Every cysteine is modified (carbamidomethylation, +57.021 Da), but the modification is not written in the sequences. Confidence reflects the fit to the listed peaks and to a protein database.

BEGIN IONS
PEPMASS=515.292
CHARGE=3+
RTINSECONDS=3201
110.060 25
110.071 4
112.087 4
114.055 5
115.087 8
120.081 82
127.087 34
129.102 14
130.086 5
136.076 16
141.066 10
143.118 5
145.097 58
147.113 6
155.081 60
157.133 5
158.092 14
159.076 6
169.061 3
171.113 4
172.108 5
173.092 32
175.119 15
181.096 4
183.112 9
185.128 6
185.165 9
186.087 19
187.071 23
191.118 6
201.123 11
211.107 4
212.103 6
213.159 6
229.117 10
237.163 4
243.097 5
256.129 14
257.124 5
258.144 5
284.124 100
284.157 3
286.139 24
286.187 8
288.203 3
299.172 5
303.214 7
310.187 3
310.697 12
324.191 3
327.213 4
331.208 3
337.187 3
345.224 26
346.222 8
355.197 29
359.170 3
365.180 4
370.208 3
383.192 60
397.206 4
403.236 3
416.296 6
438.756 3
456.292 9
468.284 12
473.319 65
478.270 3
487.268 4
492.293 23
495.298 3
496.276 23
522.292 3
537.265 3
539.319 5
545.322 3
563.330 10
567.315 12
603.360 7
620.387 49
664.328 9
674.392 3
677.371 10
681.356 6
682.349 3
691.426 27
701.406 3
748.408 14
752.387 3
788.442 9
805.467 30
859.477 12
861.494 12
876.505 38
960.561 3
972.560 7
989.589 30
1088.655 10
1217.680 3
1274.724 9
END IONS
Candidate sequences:
#1 ATPGEVLANAFGLRK | strong
#2 ASPAEVLANAFGLRK | very weak
Theoretical neutral mass: 1542.8518 Da; Bonds covered: 12 of 14; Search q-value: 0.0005
Interpreted peaks (best match): [(147.113, "y1"), (303.214, "y2"), (416.296, "y3"), (473.319, "y4"), (237.163, "y4++"), (620.387, "y5"), (310.697, "y5++"), (691.426, "y6"), (805.467, "y7"), (403.236, "y7++"), (876.505, "y8"), (438.756, "y8++"), (989.589, "y9"), (495.298, "y9++"), (1088.655, "y10"), (1274.724, "y12"), (173.092, "b2"), (129.102, "y1-H2O"), (130.086, "y1-NH3"), (286.187, "y2-NH3"), (456.292, "y4-NH3"), (603.360, "y5-NH3"), (674.392, "y6-NH3"), (788.442, "y7-NH3"), (859.477, "y8-NH3"), (972.560, "y9-NH3"), (155.081, "b2-H2O"), (537.265, "b6-H2O"), (145.097, "a2"), (143.118, "internal GL-CO"), (157.133, "internal LA-CO"), (158.092, "internal AN-CO"), (159.076, "internal GE-CO"), (169.061, "internal GE-H2O"), (171.113, "internal GL"), (185.128, "internal LA"), (185.165, "internal VL-CO"), (186.087, "internal AN"), (187.071, "internal GE"), (201.123, "internal EV-CO"), (211.107, "internal EV-H2O"), (213.159, "internal VL"), (229.117, "internal EV"), (256.129, "internal TPG"), (257.124, "internal ANA"), (284.124, "internal PGE"), (286.139, "internal GEV"), (299.172, "internal LAN"), (327.213, "internal GLR"), (370.208, "internal LANA"), (383.192, "internal PGEV"), (496.276, "internal PGEVL"), (567.315, "internal PGEVLA"), (112.087, "imm. R-NH3"), (120.081, "imm. F")]

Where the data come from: Enzyme: trypsin. The peptide ions were fragmented by HCD.